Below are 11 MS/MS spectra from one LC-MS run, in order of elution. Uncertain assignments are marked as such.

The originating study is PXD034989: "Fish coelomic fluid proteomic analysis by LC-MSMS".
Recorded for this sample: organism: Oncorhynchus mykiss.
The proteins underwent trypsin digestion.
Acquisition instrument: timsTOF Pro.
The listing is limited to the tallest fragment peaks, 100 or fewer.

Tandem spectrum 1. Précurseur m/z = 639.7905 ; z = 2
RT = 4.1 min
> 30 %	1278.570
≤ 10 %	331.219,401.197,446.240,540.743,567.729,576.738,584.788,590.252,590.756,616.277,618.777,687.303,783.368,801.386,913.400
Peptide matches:
#1 GYQEPEEDRR - 90%
Modified residues: none | Calculated monoisotopic mass: 1277.5636 Da | Explained intensity: 91% | Cleavages seen: 3 of 9 | Order not fixed by the main ion series: G1-E4, P5-E7
Peak identities:
y2	331.22
y6²⁺	401.20
y3	446.24
y5-NH3	687.30
y6-H2O	783.37
y6	801.39
y7-NH3	913.40
prec	1278.57

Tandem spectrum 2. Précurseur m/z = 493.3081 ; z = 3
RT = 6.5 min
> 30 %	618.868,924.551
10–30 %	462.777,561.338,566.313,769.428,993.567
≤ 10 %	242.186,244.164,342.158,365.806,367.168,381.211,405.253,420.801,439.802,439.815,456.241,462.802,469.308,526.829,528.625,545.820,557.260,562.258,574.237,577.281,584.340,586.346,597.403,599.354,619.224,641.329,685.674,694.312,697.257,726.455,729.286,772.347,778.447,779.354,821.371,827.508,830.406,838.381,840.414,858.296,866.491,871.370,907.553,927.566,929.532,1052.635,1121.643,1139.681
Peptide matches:
#1 IKPSKPTEKPKPK - 99%
Modified residues: none | Calculated monoisotopic mass: 1476.9028 Da | Explained intensity: 52% | Cleavages seen: 9 of 12 | Order not fixed by the main ion series: I1-K2, P10-K11, P12-K13
Peak identities:
b2	242.19
y2	244.16
y7-H2O²⁺	405.25
int KPTE	456.24
y8²⁺	462.78
y4	469.31
y9²⁺	526.83
y10-H2O²⁺	561.34
y5	597.40
y11²⁺	618.87
y6	726.46
y7	827.51
y8	924.55
y9	1052.64
y10	1139.68

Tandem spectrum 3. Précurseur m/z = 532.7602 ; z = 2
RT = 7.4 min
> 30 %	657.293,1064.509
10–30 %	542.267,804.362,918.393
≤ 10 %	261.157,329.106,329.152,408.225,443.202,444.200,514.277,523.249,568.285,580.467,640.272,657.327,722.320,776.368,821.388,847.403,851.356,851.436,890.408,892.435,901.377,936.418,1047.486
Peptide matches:
#1 RDGNVDFNK - 99%
Modified residues: none | Calculated monoisotopic mass: 1063.5047 Da | Explained intensity: 88% | Cleavages seen: 6 of 8 | Order not fixed by the main ion series: R1-G3
Peak identities:
y2	261.16
b3	329.15
y3	408.23
b4	443.20
y4	523.25
b5	542.27
b6-NH3	640.27
b6	657.29
y7-NH3	776.37
b7	804.36
y8-H2O	890.41
b8-NH3	901.38
b8	918.39
prec	1064.51

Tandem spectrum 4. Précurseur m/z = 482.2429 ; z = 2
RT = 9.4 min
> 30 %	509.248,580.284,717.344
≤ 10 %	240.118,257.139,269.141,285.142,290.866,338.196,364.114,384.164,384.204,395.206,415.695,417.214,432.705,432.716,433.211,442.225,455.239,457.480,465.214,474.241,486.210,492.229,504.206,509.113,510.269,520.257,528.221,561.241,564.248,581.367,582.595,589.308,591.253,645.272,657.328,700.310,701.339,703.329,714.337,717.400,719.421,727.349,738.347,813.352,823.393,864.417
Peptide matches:
#1 VFHANYGR - 90%
Modified residues: none | Calculated monoisotopic mass: 962.4722 Da | Explained intensity: 79% | Cleavages seen: 5 of 7 | Order not fixed by the main ion series: Y6-R8
Peak identities:
b5²⁺	285.14
b3	384.20
y3	395.21
y7²⁺	432.71
b4	455.24
int HANY	486.21
y4-NH3	492.23
y4	509.25
y5	580.28
y6-NH3	700.31
b6-H2O	714.34
y6	717.34
y7	864.42

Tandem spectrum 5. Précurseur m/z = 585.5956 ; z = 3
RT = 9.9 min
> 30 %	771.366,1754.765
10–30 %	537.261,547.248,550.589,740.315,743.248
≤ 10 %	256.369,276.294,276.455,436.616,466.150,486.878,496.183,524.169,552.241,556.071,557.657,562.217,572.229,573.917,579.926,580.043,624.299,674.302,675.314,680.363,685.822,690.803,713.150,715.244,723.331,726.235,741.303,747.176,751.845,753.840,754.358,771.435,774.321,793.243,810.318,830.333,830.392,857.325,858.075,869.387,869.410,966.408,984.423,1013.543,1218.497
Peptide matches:
#1 DHGGESC(+57.02)IKPGPEDTR - 90%
Modified residues: carbamidomethylation on C7 | Calculated monoisotopic mass: 1753.7690 Da | Explained intensity: 26% | Cleavages seen: 7 of 15 | Order not fixed by the main ion series: D1-H2, G4-E5, S6-C7, I8-K9, G11-D14, T15-R16
Peak identities:
b5	496.18
prec-NH3³⁺	579.93
y6	674.30
y12-H2O²⁺	685.82
a7	715.24
y13²⁺	723.33
b14²⁺	740.32
b7	743.25
y14²⁺	751.85
y7	771.37
b9-H2O	966.41
b9	984.42
b12-NH3	1218.50

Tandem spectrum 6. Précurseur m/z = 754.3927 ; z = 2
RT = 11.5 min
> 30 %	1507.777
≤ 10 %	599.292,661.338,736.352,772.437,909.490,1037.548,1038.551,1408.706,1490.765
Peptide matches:
#1 VSHFQHTQASPLR - 90%
Modified residues: none | Calculated monoisotopic mass: 1506.7692 Da | Explained intensity: 96% | Cleavages seen: 5 of 12 | Order not fixed by the main ion series: H3-F4, T7-R13
Peak identities:
b5	599.29
y11²⁺	661.34
b6	736.35
y7	772.44
y8	909.49
y9	1037.55
y12	1408.71
prec	1507.78

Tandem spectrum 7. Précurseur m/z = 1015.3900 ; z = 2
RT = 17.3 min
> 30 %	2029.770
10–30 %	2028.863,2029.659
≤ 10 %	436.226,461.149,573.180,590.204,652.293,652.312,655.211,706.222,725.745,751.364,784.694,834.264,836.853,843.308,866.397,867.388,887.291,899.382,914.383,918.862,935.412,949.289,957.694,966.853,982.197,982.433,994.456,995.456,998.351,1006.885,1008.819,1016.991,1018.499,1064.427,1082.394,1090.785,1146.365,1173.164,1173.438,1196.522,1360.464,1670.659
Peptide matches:
#1 DEDETDEDSQDVSESMAK - 90%
Modified residues: none | Calculated monoisotopic mass: 2028.7590 Da | Explained intensity: 64% | Cleavages seen: 9 of 17 | Order not fixed by the main ion series: D1-D3, E4-T5, D6-E7, S13-E14, S15-K18
Peak identities:
y4	436.23
b5	590.20
y6	652.29
y7	751.36
b7	834.26
y8	866.40
b8	949.29
y9	994.46
y9 M+1	995.46
prec-NH3²⁺	1006.89
b10-H2O	1146.37
y11	1196.52
b12-H2O	1360.46
y15	1670.66
prec	2029.77

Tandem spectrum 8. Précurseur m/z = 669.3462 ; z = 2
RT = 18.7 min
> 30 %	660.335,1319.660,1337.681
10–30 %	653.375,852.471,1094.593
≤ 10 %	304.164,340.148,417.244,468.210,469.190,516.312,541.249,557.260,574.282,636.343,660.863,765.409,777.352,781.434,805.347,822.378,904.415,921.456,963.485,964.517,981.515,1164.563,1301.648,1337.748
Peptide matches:
#1 QDLEAQHVLER - 99%
Modified residues: none | Calculated monoisotopic mass: 1336.6735 Da | Explained intensity: 64% | Cleavages seen: 8 of 10 | Protein match: Rho-GAP domain-containing protein (A0A8C7QZT7) | Order not fixed by the main ion series: Q1-D2, E10-R11
Peak identities:
y2	304.16
b3-NH3	340.15
y3	417.24
b4-H2O	468.21
b4-NH3	469.19
y4	516.31
b5	557.26
y5-NH3	636.34
y5	653.38
prec-H2O²⁺	660.34
y6	781.43
b7-NH3	805.35
b7	822.38
y7	852.47
b8-NH3	904.42
b8	921.46
y8	981.52
y9	1094.59
prec	1337.68

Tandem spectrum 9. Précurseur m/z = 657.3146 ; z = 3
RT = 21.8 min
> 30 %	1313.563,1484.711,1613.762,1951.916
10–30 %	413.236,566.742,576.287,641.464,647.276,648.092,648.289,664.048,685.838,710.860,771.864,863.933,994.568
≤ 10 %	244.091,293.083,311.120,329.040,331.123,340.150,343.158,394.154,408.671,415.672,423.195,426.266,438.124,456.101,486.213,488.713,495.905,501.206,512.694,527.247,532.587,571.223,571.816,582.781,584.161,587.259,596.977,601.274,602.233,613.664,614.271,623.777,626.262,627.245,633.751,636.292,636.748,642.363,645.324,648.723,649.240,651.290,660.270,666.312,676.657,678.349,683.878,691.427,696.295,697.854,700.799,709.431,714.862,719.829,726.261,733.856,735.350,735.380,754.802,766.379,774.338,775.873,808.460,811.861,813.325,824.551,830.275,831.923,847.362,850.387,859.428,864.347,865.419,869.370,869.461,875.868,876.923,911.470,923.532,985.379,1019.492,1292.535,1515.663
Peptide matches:
#1 QDIEGGNDM(+15.99)AVDHQALLK - 90%
Modified residues: oxidation on M9 | Calculated monoisotopic mass: 1968.9211 Da | Explained intensity: 29% | Cleavages seen: 7 of 17 | Order not fixed by the main ion series: Q1-D2, N7-M9, V11-D12, H13-K18
Peak identities:
b2	244.09
b3-NH3	340.15
int AVDH	423.20
b4	486.21
y16³⁺	576.29
y12²⁺	685.84
b7-H2O	696.30
y6	709.43
y14-H2O²⁺	733.86
b14-H2O²⁺	754.80
y16-CH4SO²⁺	831.92
b16-NH3²⁺	847.36
y16²⁺	863.93
y8	923.53
y9	994.57
y14	1484.71
y15	1613.76

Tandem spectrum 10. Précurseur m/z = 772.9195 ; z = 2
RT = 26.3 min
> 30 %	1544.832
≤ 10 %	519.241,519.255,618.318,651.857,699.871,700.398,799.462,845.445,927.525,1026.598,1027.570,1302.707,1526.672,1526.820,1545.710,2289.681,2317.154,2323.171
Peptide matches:
#1 LEFEVQVGPKAAEK - 90%
Modified residues: none | Calculated monoisotopic mass: 1543.8246 Da | Explained intensity: 87% | Cleavages seen: 6 of 13 | Order not fixed by the main ion series: L1-E2, F3-E4, G8-E13
Peak identities:
b4	519.24
b5	618.32
y12²⁺	651.86
b13²⁺	699.87
y7	700.40
y8	799.46
b7	845.45
y9	927.53
y10	1026.60
y12	1302.71
prec	1544.83

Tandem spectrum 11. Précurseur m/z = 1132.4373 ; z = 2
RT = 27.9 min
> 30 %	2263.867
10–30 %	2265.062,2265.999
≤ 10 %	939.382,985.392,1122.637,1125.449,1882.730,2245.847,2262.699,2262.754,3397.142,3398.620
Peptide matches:
#1 MYSPNLEEDDMTEM(+15.99)EEER - 50%
#2 MYSPNLEEDDM(+15.99)TEMEEER - 10%
The doubt is over which residue is modified.
Peak identities (best match):
y7	939.38
y16²⁺	985.39
y15	1882.73
prec	2263.87